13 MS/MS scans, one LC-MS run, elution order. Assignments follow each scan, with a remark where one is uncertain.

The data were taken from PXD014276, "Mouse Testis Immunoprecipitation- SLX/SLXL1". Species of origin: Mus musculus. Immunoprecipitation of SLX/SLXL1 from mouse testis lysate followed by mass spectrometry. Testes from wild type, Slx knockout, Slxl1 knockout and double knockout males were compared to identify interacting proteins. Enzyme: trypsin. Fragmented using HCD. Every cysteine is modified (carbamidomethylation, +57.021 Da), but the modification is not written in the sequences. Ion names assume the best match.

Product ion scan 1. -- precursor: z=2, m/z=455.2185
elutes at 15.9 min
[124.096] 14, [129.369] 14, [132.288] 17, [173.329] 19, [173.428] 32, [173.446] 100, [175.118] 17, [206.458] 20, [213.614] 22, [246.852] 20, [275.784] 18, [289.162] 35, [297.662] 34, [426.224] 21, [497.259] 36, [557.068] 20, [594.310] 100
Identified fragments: y1 at 175.118, y3 at 289.162, y4 at 426.224, y5 at 497.259, y6 at 594.310, y6^2 at 297.662
Proposed sequence: GGNSPAHGGR
Confidence: 99%
Chemical formula: C35H56N16O13; Calculated monoisotopic mass: 908.4213 Da; Matched intensity: 45%; Species: Mus musculus

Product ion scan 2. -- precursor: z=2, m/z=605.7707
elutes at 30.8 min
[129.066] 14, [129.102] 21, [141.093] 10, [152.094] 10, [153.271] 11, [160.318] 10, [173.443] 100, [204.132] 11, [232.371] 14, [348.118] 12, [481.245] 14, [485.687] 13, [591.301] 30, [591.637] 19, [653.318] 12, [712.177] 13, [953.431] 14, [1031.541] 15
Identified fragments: y2 at 204.132, y4 at 481.245, y6 at 653.318, y9 at 953.431, y1-H2O at 129.102
Proposed sequence: EQANDTANYGK
Confidence: 90%
Chemical formula: C49H75N15O21; Calculated monoisotopic mass: 1209.5262 Da; Matched intensity: 21%; Species: Mus musculus

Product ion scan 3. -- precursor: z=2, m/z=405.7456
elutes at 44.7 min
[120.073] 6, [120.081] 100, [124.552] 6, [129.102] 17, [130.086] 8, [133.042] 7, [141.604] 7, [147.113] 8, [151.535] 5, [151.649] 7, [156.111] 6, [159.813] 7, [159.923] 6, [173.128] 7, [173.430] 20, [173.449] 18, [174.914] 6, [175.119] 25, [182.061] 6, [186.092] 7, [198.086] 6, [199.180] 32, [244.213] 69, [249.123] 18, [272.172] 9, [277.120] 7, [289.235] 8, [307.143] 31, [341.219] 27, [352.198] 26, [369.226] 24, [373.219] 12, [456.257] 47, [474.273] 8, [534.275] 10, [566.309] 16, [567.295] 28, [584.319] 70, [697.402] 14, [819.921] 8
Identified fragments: y1 at 175.119, y2 at 272.172, y3 at 369.226, y4 at 456.257, y5 at 584.319, y6 at 697.402, y3-NH3 at 352.198, y5-H2O at 566.309, y5-NH3 at 567.295, a2 at 199.180
Proposed sequence: LLQSPPR
Confidence: 99%
Chemical formula: C36H63N11O10; Calculated monoisotopic mass: 809.4759 Da; Matched intensity: 39%; Species: Mus musculus

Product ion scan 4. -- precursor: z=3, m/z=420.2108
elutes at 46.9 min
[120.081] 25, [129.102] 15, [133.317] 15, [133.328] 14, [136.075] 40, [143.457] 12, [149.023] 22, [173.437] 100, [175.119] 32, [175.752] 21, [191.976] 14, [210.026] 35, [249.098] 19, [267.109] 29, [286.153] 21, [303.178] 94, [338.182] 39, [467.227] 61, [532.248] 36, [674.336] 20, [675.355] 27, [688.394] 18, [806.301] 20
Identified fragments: y1 at 175.119, y2 at 303.178, y4 at 532.248, b3 at 338.182, b4 at 467.227, y2-NH3 at 286.153, internal HE-H2O at 249.098, internal HE at 267.109, imm. F at 120.081
Proposed sequence: TVHEFINDQR
Confidence: 99%
Chemical formula: C54H83N17O18; Calculated monoisotopic mass: 1257.6102 Da; Matched intensity: 49%; Species: Mus musculus

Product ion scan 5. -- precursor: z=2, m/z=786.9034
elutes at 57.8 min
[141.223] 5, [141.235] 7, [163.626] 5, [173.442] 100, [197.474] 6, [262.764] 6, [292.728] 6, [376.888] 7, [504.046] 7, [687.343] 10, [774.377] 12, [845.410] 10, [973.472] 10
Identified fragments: y6 at 687.343, y7 at 774.377, y8 at 845.410, y9 at 973.472
Proposed sequence: ATVAGSIQASPTEANR
Confidence: 90%
Chemical formula: C64H109N21O25; Calculated monoisotopic mass: 1571.7903 Da; Matched intensity: 22%; Species: Mus musculus

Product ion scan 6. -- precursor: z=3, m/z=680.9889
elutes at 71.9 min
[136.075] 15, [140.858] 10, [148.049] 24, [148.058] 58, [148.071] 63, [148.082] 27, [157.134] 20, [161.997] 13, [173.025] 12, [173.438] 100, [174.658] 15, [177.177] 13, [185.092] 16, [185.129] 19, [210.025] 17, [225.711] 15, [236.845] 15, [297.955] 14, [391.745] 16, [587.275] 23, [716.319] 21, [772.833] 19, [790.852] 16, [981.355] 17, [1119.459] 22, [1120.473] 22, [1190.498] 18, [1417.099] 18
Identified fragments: y5 at 587.275, y6 at 716.319, y10 at 1119.459, y11 at 1190.498, y15^2 at 790.852, b2 at 185.129, a2 at 157.134, imm. Y at 136.075, y10 13C at 1120.473
Proposed sequence: ALIYSTTTAGSQMEHSGMR
Confidence: 90%
Chemical formula: C84H137N25O30S2; Calculated monoisotopic mass: 2039.9405 Da; Matched intensity: 27%; Species: Mus musculus

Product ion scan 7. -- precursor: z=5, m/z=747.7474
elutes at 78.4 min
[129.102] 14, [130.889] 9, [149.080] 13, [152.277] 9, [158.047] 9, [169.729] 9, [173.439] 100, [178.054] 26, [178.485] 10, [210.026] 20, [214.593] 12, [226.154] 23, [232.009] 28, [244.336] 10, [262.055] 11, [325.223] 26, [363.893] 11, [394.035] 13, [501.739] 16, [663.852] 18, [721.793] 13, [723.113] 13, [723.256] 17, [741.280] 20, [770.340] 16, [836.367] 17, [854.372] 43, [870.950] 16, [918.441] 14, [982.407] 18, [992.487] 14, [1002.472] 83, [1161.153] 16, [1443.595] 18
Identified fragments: y9 at 1002.472, y9^2 at 501.739, y12^2 at 663.852, b7 at 741.280, b8 at 854.372, y1-H2O at 129.102, b7-H2O at 723.256, b8-H2O at 836.367, internal PKV at 325.223
Proposed sequence: EESHNSGLLPDQSTNHSSPFEDPKVPPTTQEDSK
Confidence: 60%

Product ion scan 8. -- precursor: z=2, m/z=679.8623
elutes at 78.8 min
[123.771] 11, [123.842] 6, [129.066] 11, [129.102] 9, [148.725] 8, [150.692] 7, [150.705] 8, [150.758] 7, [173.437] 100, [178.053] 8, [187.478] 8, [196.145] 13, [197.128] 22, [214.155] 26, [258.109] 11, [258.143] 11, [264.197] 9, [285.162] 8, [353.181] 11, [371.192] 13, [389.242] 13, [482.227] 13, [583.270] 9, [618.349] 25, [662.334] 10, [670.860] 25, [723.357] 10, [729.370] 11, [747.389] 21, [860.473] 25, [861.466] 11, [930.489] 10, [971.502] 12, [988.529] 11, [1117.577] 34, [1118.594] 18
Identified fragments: y3 at 389.242, y5 at 618.349, y6 at 747.389, y7 at 860.473, y8 at 988.529, y9 at 1117.577, b3 at 371.192, y1-H2O at 129.102, y2-H2O at 258.143, y6-H2O at 729.370, y8-NH3 at 971.502, b3-H2O at 353.181, b4-NH3 at 482.227, b6-H2O at 723.357, a2 at 214.155, p-H2O^2 at 670.860, internal EQ at 258.109
Proposed sequence: QIEQLETQLEK
Confidence: 99%
Chemical formula: C58H99N15O22; Calculated monoisotopic mass: 1357.7089 Da; Matched intensity: 50%; Species: Mus musculus

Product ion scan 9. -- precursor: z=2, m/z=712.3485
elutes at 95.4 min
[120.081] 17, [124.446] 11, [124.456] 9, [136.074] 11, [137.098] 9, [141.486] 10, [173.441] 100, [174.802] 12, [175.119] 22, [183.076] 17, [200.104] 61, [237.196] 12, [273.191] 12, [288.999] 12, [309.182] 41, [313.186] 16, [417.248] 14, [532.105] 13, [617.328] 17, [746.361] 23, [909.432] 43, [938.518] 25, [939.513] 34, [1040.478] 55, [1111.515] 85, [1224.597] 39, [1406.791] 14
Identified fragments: y1 at 175.119, y3 at 417.248, y5 at 617.328, y6 at 746.361, y7 at 909.432, y8 at 1040.478, y9 at 1111.515, y10 at 1224.597, b2 at 200.104, b3 at 313.186, b2-NH3 at 183.076, imm. Y at 136.074
Proposed sequence: AQIAMYEAELER
Confidence: 99%
Chemical formula: C61H98N16O21S; Calculated monoisotopic mass: 1422.6813 Da; Matched intensity: 55%; Species: Mus musculus

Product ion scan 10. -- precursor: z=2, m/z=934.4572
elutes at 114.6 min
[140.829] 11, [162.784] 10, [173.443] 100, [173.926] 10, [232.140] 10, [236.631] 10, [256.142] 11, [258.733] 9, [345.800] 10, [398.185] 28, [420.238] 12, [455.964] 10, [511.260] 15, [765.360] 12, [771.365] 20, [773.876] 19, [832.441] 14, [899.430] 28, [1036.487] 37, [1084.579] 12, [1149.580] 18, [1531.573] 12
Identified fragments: y2 at 232.140, y7 at 771.365, y8 at 899.430, y9 at 1036.487, y10 at 1149.580, y13^2 at 773.876, b7 at 832.441, y13-NH3^2 at 765.360, internal PWN at 398.185
Proposed sequence: [Gln->pyro-Glu]-QPLPWNLHQTTSSYGR
Confidence: 90%
Chemical formula: C84H122N24O25; Calculated monoisotopic mass: 1866.9013 Da; Matched intensity: 44%; Species: Mus musculus

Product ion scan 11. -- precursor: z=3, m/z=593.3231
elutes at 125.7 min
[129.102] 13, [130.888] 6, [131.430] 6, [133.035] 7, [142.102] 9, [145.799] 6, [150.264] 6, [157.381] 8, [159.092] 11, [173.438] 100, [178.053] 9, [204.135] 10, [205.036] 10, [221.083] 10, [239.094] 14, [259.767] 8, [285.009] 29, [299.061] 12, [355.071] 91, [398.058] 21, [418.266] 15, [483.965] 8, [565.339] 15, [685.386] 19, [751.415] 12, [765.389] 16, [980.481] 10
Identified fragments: y2 at 204.135, y4 at 418.266, y5 at 565.339, y6 at 751.415, y8 at 980.481, b6 at 685.386, y1-H2O at 129.102, imm. W at 159.092
Proposed sequence: KLTVDQINDWFTIGK
Confidence: 90%
Chemical formula: C82H128N20O24; Calculated monoisotopic mass: 1776.9410 Da; Matched intensity: 22%; Species: Mus musculus

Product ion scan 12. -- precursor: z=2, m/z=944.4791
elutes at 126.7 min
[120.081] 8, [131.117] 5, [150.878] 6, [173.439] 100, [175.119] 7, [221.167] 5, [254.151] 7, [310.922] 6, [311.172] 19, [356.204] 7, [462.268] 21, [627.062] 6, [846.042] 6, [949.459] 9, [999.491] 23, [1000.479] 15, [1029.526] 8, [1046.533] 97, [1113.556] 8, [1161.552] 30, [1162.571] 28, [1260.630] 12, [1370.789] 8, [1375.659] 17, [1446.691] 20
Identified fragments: y1 at 175.119, y4 at 462.268, y9 at 1046.533, y10 at 1161.552, y11 at 1260.630, y12 at 1375.659, y13 at 1446.691, b4-H2O at 311.172
Proposed sequence: IGASLADVDPMQLDTSVR
Confidence: 90%
Chemical formula: C79H134N22O29S; Calculated monoisotopic mass: 1886.9408 Da; Matched intensity: 47%; Species: Mus musculus

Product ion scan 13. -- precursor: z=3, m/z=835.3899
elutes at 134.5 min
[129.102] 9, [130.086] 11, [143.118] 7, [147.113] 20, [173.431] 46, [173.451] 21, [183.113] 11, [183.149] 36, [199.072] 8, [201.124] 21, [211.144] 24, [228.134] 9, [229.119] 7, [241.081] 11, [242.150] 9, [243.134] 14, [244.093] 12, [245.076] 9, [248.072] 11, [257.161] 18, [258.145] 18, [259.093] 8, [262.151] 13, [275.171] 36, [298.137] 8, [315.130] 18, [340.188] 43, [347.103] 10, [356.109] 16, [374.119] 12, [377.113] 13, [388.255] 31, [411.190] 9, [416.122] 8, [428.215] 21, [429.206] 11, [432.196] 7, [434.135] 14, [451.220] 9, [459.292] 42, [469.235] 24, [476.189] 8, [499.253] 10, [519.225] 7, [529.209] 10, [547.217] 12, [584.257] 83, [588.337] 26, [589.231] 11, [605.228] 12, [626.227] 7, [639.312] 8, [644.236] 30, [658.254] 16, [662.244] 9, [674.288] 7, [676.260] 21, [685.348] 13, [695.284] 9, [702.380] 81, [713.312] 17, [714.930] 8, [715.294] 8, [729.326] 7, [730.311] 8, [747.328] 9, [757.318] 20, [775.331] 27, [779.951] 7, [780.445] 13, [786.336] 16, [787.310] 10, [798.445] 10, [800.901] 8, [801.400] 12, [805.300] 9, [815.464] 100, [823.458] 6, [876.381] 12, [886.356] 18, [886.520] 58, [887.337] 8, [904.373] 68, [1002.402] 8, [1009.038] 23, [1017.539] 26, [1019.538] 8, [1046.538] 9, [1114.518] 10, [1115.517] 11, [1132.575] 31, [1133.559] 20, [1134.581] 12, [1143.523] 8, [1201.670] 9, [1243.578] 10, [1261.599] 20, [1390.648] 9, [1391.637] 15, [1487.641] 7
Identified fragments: y1 at 147.113, y2 at 275.171, y3 at 388.255, y4 at 459.292, y5 at 588.337, y6 at 702.380, y7 at 815.464, y9 at 1017.539, y10 at 1132.575, y11 at 1261.599, y12 at 1390.648, y14^2 at 800.901, b2 at 229.119, b4 at 476.189, b5 at 605.228, b6 at 662.244, b7 at 775.331, b8 at 904.373, b10 at 1114.518, b13 at 1487.641, y1-H2O at 129.102, y1-NH3 at 130.086, y2-H2O at 257.161, y2-NH3 at 258.145, y6-NH3 at 685.348, y7-NH3 at 798.445, y11-H2O at 1243.578, b3-H2O at 298.137, b6-H2O at 644.236, b7-H2O at 757.318, b8-H2O at 886.356, a2 at 201.124, a8 at 876.381, internal PL-CO at 183.149, internal PL at 211.144, internal LN at 228.134, internal EE-H2O at 241.081, internal LQ at 242.150, internal LE at 243.134, internal NE at 244.093, internal ED at 245.076, internal SC at 248.072, internal EE at 259.093, internal NEA at 315.130, internal LEP at 340.188, internal CEG at 347.103, internal EED-H2O at 356.109, internal EED at 374.119, internal SCE at 377.113, internal ALNE at 428.215, internal SCEG at 434.135, internal PLEED at 584.257, internal PLEEDM at 715.294, y14^2 13C at 801.400, b10 13C at 1115.517
Proposed sequence: EVSCEGLEPLEEDMALNEALQK
Confidence: 99%
Chemical formula: C104H170N26O41S2; Calculated monoisotopic mass: 2503.1458 Da; Matched intensity: 67%; Species: Mus musculus